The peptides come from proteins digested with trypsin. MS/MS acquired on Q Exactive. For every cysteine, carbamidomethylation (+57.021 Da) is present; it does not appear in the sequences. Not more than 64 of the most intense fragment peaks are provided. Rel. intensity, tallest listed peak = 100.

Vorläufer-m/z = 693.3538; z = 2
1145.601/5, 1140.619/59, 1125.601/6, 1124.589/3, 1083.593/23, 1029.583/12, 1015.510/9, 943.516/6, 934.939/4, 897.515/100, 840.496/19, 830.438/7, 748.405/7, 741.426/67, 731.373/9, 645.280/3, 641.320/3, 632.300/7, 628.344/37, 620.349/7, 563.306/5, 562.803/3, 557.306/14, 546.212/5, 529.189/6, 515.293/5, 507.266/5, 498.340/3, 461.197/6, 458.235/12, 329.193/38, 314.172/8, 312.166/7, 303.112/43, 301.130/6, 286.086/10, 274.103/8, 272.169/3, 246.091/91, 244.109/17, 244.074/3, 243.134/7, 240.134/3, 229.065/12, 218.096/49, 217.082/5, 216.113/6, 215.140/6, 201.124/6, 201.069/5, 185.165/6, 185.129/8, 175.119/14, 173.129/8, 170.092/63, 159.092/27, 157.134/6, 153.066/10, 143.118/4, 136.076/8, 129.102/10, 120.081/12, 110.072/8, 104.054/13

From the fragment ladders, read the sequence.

Neutral mass 1384.693 Da (precursor m/z 693.3538, 2+).

Stepping through the y ions from the C-terminus, beginning from water plus a proton (19.018):
y1 175.119: +156.101 = R
y2 272.169: +97.050 = P
y3 329.193: +57.024 = G
y4 458.235: +129.042 = E
y5 557.306: +99.071 = V
y6 628.344: +71.038 = A
y7 741.426: +113.082 = L/I
y8 840.496: +99.070 = V
y9 897.515: +57.019 = G
y10 1083.593: +186.078 = W
y11 1140.619: +57.026 = G
Delta (MH+ - last y): 245.08 = a gap that could be M + N

The b series is read from the N-terminus and starts from a proton (1.007):
b2 246.091: +245.084 = a gap that could be M + N
b3 303.112: +57.021 = G
b5 546.212: +243.100 = a gap that could be D + Q, or E + N, or G + W
b6 645.280: +99.068 = V

These singly charged ions give only part of the sequence: (245.084 Da)GWGVLAVEGPR. Read L as L or I.

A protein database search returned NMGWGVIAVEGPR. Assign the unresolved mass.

NM weighs 245.083, for the gap of 245.084.
Peptide mass: 1384.692 Da (calculated).

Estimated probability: 99%
Peak labels: 897.52 -> y9; 246.09 -> b2; 741.43 -> y7; 1140.62 -> y11; 218.10 -> a2; 303.11 -> b3; 329.19 -> y3; 628.34 -> y6; 159.09 -> imm W; 1083.59 -> y10; 840.50 -> y8; 244.11 -> int GW; 557.31 -> y5; 175.12 -> y1; 104.05 -> imm M; 458.24 -> y4; 229.07 -> b2-NH3; 286.09 -> b3-NH3; 185.13 -> int IA; 312.17 -> y3-NH3; 216.11 -> int GW-CO; 529.19 -> b5-NH3; 157.13 -> int IA-CO; 301.13 -> int GWG; 546.21 -> b5; 645.28 -> b6; 272.17 -> y2